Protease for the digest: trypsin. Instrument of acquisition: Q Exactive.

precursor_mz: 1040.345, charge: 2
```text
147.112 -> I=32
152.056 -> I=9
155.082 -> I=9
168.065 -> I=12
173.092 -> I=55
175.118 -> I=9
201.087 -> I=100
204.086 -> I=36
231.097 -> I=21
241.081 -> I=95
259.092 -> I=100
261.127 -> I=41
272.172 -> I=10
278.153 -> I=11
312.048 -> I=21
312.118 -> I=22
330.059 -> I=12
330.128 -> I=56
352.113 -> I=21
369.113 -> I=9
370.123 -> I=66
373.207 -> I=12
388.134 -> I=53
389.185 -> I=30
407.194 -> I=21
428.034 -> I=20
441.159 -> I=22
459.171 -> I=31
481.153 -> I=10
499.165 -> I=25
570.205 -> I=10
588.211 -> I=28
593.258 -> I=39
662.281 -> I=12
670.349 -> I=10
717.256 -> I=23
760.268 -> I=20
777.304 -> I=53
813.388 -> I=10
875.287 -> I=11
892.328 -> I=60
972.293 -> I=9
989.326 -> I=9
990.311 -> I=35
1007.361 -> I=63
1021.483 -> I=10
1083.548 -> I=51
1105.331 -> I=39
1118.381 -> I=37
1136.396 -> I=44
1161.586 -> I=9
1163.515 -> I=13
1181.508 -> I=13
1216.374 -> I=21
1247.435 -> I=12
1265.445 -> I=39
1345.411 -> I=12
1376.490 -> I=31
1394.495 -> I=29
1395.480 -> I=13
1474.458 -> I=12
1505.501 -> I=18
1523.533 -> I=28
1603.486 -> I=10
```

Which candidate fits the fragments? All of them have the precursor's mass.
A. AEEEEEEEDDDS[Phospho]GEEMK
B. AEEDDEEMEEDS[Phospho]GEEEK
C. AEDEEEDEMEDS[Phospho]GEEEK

Choice A (AEEEEEEEDDDS[Phospho]GEEMK).

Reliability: 0.99
Assigned peaks: {"b2": 201.09, "int EE": 259.09, "int EE-H2O": 241.08, "int EEE-H2O": 370.12, "y9-H3PO4": 1007.36, "y8-H3PO4": 892.33, "b3": 330.13, "a2": 173.09, "y7-H3PO4": 777.30, "int EEE": 388.13, "y10-H3PO4": 1136.40, "y2-NH3": 261.13, "y9": 1105.33, "y11-H3PO4": 1265.45, "y5": 593.26, "y8": 990.31, "y1": 147.11, "b4": 459.17, "y3-H2O": 389.19, "y12-H3PO4": 1394.50, "y13-H3PO4": 1523.53, "b5": 588.21, "b6": 717.26, "b4-H2O": 441.16, "b3-H2O": 312.12, "y3": 407.19, "y10-H2O": 1216.37, "int EE-CO": 231.10, "y6": 760.27, "y12-H2O": 1474.46, "y6-H3PO4": 662.28, "y11-H2O": 1345.41, "y7": 875.29, "y2": 278.15, "y13-H2O": 1603.49, "b5-H2O": 570.21, "y8-H2O": 972.29}